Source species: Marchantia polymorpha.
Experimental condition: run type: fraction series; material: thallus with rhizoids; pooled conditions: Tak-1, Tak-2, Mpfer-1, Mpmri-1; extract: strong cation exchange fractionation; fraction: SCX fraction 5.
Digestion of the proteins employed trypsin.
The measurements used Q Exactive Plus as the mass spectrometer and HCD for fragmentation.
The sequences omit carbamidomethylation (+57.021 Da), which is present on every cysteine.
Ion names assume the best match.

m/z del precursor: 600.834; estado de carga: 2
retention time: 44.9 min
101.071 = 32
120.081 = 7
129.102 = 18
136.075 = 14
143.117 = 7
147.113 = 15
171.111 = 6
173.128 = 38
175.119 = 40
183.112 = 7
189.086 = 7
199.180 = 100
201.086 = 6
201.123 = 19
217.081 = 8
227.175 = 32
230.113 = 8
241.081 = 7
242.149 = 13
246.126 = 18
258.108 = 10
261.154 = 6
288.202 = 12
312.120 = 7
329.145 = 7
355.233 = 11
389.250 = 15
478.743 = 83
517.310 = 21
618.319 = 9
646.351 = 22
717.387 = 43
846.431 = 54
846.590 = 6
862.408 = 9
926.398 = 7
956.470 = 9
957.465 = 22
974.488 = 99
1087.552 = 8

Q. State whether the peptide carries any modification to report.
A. The answer is no.

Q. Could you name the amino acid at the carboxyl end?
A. Arginine (R)

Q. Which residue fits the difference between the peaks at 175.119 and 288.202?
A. The gap comes to 113.083. The residue that fits is leucine or isoleucine (L/I), residue mass 113.084.

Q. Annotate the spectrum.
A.
Imm-Q: 101.071
y1: 175.119
a2: 199.180
int. EA: 201.086
b2: 227.175
int. QT: 230.113
int. IQ: 242.149
int. QE: 258.108
y2: 288.202
int. QEA: 329.145
b3: 355.233
y3: 389.250
y8-H2O^2: 478.743
y4: 517.310
y5: 646.351
y6: 717.387
y7: 846.431
y8-H2O: 956.470
y8-NH3: 957.465
y8: 974.488

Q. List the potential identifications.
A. IIQEAEQTIR (0.99)

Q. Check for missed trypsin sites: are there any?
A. There are none.

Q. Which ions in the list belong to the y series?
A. y1, y2, y3, y4, y5, y6, y7 and y8.

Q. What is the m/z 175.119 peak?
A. Peak at m/z 175.119, assigned y1: the last residue (R), charge 1+.